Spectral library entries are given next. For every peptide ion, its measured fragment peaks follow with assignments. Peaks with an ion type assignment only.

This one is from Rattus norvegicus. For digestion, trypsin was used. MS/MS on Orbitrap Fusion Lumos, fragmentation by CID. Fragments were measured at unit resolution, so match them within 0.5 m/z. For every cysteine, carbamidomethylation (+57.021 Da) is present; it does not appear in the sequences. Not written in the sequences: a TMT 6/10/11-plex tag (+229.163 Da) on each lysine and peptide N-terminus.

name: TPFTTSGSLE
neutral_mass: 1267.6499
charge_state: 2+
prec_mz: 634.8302
{"mz": 261.16, "int": 17} y2
{"mz": 405.16, "int": 8} y4
{"mz": 492.24, "int": 12} y5
{"mz": 593.38, "int": 12} y6
{"mz": 625.69, "int": 100} precursor-18(2+)
{"mz": 694.33, "int": 10} y7
{"mz": 777.44, "int": 16} b5
{"mz": 864.43, "int": 11} b6
{"mz": 938.47, "int": 15} y9
{"mz": 990.42, "int": 34} b8-18
{"mz": 1008.51, "int": 38} b8
{"mz": 1121.65, "int": 11} b9
Confidence in the match: confident, 99%

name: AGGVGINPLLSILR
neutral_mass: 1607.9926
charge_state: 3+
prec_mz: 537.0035
{"mz": 399.69, "int": 20} b7(2+)
{"mz": 401.33, "int": 16} y3
{"mz": 406.45, "int": 77} y7(2+)
{"mz": 448.45, "int": 45} b8(2+)
{"mz": 463.40, "int": 100} y8(2+)
{"mz": 488.35, "int": 49} y4
{"mz": 489.38, "int": 20} y4 M+1
{"mz": 504.82, "int": 36} b9(2+)
{"mz": 514.41, "int": 46} b4
{"mz": 561.49, "int": 55} b10(2+)
{"mz": 571.32, "int": 59} b5
{"mz": 601.46, "int": 35} y5
{"mz": 684.35, "int": 42} b6
{"mz": 798.39, "int": 38} b7
{"mz": 811.49, "int": 67} y7
{"mz": 812.46, "int": 17} y7 M+1
{"mz": 925.55, "int": 17} y8
Confidence in the match: confident, 99%

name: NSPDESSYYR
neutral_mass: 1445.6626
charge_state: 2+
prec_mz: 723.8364
{"mz": 321.14, "int": 3} y2-17
{"mz": 344.21, "int": 5} b1
{"mz": 403.25, "int": 4} a2
{"mz": 431.18, "int": 7} b2
{"mz": 501.25, "int": 3} y3
{"mz": 643.28, "int": 41} b4
{"mz": 675.18, "int": 20} y5
{"mz": 714.75, "int": 100} precursor-18(2+)
{"mz": 772.36, "int": 14} b5
{"mz": 786.31, "int": 3} y6-18
{"mz": 804.38, "int": 41} y6
{"mz": 805.46, "int": 2} y6 M+1
{"mz": 859.45, "int": 5} b6
{"mz": 928.38, "int": 6} b7-18
{"mz": 946.49, "int": 8} b7
{"mz": 1016.41, "int": 14} y8
{"mz": 1091.44, "int": 4} b8-18
{"mz": 1103.51, "int": 12} y9
{"mz": 1109.49, "int": 9} b8
{"mz": 1272.59, "int": 9} b9
Confidence in the match: confident, 99%